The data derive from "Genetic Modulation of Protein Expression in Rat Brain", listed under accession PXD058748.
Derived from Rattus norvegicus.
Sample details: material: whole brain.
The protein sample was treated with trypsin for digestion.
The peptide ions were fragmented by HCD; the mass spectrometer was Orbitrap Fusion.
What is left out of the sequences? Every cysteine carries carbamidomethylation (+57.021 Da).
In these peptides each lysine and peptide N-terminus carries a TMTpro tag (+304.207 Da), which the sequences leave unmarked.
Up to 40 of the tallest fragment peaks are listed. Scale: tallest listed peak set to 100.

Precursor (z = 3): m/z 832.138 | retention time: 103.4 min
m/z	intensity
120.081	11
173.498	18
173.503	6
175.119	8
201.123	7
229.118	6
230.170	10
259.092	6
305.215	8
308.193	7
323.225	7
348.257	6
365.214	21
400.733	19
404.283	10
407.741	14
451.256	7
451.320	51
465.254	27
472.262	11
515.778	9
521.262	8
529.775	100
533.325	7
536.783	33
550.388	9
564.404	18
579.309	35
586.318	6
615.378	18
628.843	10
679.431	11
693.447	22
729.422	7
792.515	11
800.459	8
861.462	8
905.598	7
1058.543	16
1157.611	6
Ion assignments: 451.320 y1 +K; 407.741 y4(2+) +YEA; 472.262 y5(2+) +E; 536.783 y6(2+) +E; 628.843 y8(2+) +LA; 404.283 b1 +V; 533.325 b2 +E; 305.215 intact tag
ID: VEWKSLAEEYEAK
Confidence: secure, 99%
Modified residues: only the fixed ones
Elemental formula: C96[13C]21H183N19[15N]6O33
Calculated mass: 2493.3937 Da
Explained intensity: 24%
Cleavages seen: 7 of 12
Source protein: Phosphodiesterase (Pde6c, D3ZLC7)
Location: 810-822